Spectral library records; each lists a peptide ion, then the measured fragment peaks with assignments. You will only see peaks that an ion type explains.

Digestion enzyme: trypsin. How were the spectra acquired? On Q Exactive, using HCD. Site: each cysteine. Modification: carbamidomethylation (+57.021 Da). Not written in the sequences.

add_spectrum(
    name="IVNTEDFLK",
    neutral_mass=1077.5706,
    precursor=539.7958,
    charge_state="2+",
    mass=[965.4930, 866.4252, 849.3997, 848.4149, 752.3820, 651.3304, 522.2928, 460.1682, 407.2651, 327.2023, 260.1966, 216.0977, 214.1184, 213.1597, 185.1648, 147.1127, 130.0863, 129.1023, 120.0810, 102.0553, 88.0398, 87.0558, 86.0970, 84.0813, 84.0450],
    I=[3, 13, 3, 1, 4, 1, 2, 3, 2, 1, 2, 2, 1, 9, 35, 8, 4, 15, 8, 4, 1, 4, 100, 9, 8],
    assignment=["y8", "y7", "y7-NH3", "y7-H2O", "y6", "y5", "y4", "int. NTED", "y3", "b3", "y2", "int. NT", "int. VN", "b2", "a2", "y1", "y1-NH3", "y1-H2O", "F immonium", "E immonium", "D immonium", "N immonium", "L/I immonium", "K-NH3 immonium", "E-H2O immonium"]
)
Chance of being right: 99%

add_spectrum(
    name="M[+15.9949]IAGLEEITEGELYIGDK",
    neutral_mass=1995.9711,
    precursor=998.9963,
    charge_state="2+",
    mass=[1736.8602, 1665.8242, 1608.8005, 1495.7179, 1366.6758, 1348.6616, 1237.6324, 1124.5475, 1023.5004, 1005.4946, 894.4581, 837.4365, 833.4146, 760.3552, 708.3926, 696.3552, 631.3131, 595.3091, 567.3127, 502.2719, 474.2739, 463.2158, 438.2711, 432.2454, 429.1980, 389.1854, 372.1763, 371.1932, 332.1638, 325.1871, 319.1613, 300.1552, 268.1657, 262.1410, 261.1267, 259.0922, 243.1342, 242.1496, 233.1318, 215.1390, 197.1285, 185.1285, 171.1127, 157.1336, 147.1129, 143.1178],
    I=[21, 38, 10, 40, 33, 6, 24, 63, 21, 6, 37, 7, 6, 12, 20, 5, 9, 37, 7, 10, 18, 15, 9, 38, 6, 40, 6, 11, 67, 19, 53, 13, 19, 10, 59, 13, 11, 17, 100, 10, 19, 9, 10, 8, 14, 7],
    assignment=["y16", "y15", "y14", "y13", "y12", "y12-H2O", "y11", "y10", "y9", "y9-H2O", "y8", "y7", "y15^2", "b7", "y6", "b7-CH4SO", "b6", "y5", "b6-CH4SO", "b5", "a5", "int. GELY", "b5-CH4SO", "y4", "int. GLEE", "b4", "int. LEE", "int. AGLE", "b3", "b4-CH4SO", "y3", "int. GLE", "b3-CH4SO", "y2", "b2", "int. EE", "int. LE", "int. IAG", "a2", "int. IT", "b2-CH4SO", "int. IA", "int. GL", "int. IA-CO", "y1", "int. GL-CO"]
)
Chance of being right: 99%

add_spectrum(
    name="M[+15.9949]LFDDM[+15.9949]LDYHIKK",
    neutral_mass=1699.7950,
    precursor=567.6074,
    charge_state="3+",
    mass=[916.5261, 803.4414, 721.3458, 721.2852, 720.8430, 688.8463, 688.4142, 647.3099, 638.2488, 615.3105, 589.7965, 574.2524, 557.7971, 546.6068, 546.2750, 532.2849, 529.2397, 525.3516, 500.2848, 416.1561, 414.2128, 408.1953, 388.2915, 378.1300, 378.0964, 344.7105, 344.1959, 275.2078, 263.1787, 261.1266, 257.1969, 233.1318, 197.1285, 147.1128, 136.0758, 130.0864, 129.1024, 120.0810],
    I=[15, 25, 15, 8, 13, 12, 18, 8, 6, 9, 9, 10, 9, 13, 10, 6, 10, 12, 7, 12, 8, 11, 14, 11, 7, 14, 8, 29, 6, 15, 7, 100, 23, 55, 85, 34, 70, 61],
    assignment=["y7", "y6", "y11^2+i", "b6-CH4SO", "y11^2", "y11-CH4SO^2", "y5", "y10^2", "b5", "y10-CH4SO^2", "y9^2", "b5-CH4SO", "y9-CH4SO^2", "p-CH4SO^3+i", "p-CH4SO^3", "y8^2", "int. LDYH", "y4", "y8-CH4SO^2", "int. DYH", "int. YHI", "b3", "y3", "int. FDD", "int. DDM[+15.9949]", "y5^2", "b3-CH4SO", "y2", "y4^2", "b2", "y2-H2O", "a2", "b2-CH4SO", "y1", "Y immonium", "y1-NH3", "y1-H2O", "F immonium"]
)
Chance of being right: 99%

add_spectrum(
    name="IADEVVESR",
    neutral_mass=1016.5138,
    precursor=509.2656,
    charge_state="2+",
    mass=[904.4362, 833.3987, 718.3734, 700.3605, 589.3301, 490.2623, 429.1977, 415.1813, 391.1930, 344.1449, 316.1140, 300.1549, 262.1507, 245.1267, 245.0766, 229.1179, 217.0821, 201.1230, 187.0710, 185.1284, 175.1188, 157.1334, 102.0552, 86.0969, 84.0449, 72.0814],
    I=[13, 18, 6, 1, 7, 10, 1, 2, 4, 2, 2, 3, 8, 1, 5, 1, 1, 2, 2, 13, 4, 20, 2, 100, 2, 19],
    assignment=["y8", "y7", "y6", "y6-H2O", "y5", "y4", "b4", "int. ADEV", "y3", "int. DEV", "int. ADE", "b3", "y2", "y2-NH3", "int. DE", "int. EV", "int. ES", "int. EV-CO", "int. AD", "b2", "y1", "a2", "E immonium", "L/I immonium", "E-H2O immonium", "V immonium"]
)
Chance of being right: 99%